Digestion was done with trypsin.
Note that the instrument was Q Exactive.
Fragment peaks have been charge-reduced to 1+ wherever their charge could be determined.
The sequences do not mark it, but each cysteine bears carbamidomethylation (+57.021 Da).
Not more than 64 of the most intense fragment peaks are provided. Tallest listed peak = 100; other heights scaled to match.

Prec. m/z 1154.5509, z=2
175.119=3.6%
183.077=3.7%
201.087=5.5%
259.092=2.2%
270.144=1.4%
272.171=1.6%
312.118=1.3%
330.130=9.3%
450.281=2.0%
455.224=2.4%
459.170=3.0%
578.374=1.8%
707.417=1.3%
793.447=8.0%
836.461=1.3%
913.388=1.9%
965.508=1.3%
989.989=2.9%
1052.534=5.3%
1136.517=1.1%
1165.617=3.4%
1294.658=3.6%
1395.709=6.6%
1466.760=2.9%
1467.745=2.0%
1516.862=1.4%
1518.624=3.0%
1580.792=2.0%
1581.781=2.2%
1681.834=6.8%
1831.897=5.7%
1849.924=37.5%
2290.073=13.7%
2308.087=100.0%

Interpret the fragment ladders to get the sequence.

Since the precursor at m/z 1154.5509 has charge 2+, its neutral mass is 2307.087 Da.

y series, C-terminal end first, starting from the mass of water plus a proton (19.018):
y1 175.119: +156.101 = R
y3 450.281: +275.162 = a gap consistent with F + K
y4 578.374: +128.093 = K
y5 707.417: +129.043 = E
y6 836.461: +129.044 = E
y7 965.508: +129.047 = E
y8 1052.534: +87.026 = S
y9 1165.617: +113.083 = L/I
y10 1294.658: +129.041 = E
y11 1395.709: +101.051 = T
y12 1466.760: +71.051 = A
y13 1580.792: +114.032 = N
y14 1681.834: +101.042 = T
y16 1849.924: +168.090 = a gap consistent with A + P
From the end of the y ladder to the whole peptide (MH+): 458.17 = residues left unassigned

The b ladder begins at 1.007 (a proton) and is read from the N-terminus:
b2 201.087: +200.080 = a gap consistent with A + E
b3 330.130: +129.043 = E
b4 459.170: +129.040 = E
b 913.388: +454.218 = residues left unassigned

That gives [gap 200.080]EE[gap 168.090]TNATELSEEEK[gap 275.162]R; these steps do not settle the rest. Mass does not tell L from I, so L stands for either.

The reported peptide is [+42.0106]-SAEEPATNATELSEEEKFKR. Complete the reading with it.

[+42.0106]-SA accounts for the 200.080 gap (calc. 200.080).
PA accounts for the 168.090 gap (calc. 168.090).
FK accounts for the 275.162 gap (calc. 275.163).
Total: 2307.087 Da calculated, 2307.087 Da from the precursor.

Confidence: near certain, 99%
Interpreted peaks: y1 +R at 175.12 | y3 +FK at 450.28 | y4 +K at 578.37 | y5 +E at 707.42 | y6 +E at 836.46 | y7 +E at 965.51 | y8 +S at 1052.53 | y9 +L at 1165.62 | y10 +E at 1294.66 | y11 +T at 1395.71 | y12 +A at 1466.76 | y13 +N at 1580.79 | y14 +T at 1681.83 | y16 +PA at 1849.92 | y17 2+ +E at 989.99 | b2 +[+42.0106]-SA at 201.09 | b3 +E at 330.13 | b4 +E at 459.17 | b9 at 913.39 | y16-H2O at 1831.90 | b2-H2O at 183.08 | b3-H2O at 312.12 | precursor at 2308.09 | internal-EE at 259.09 | internal-PAT at 270.14 | internal-PATNA at 455.22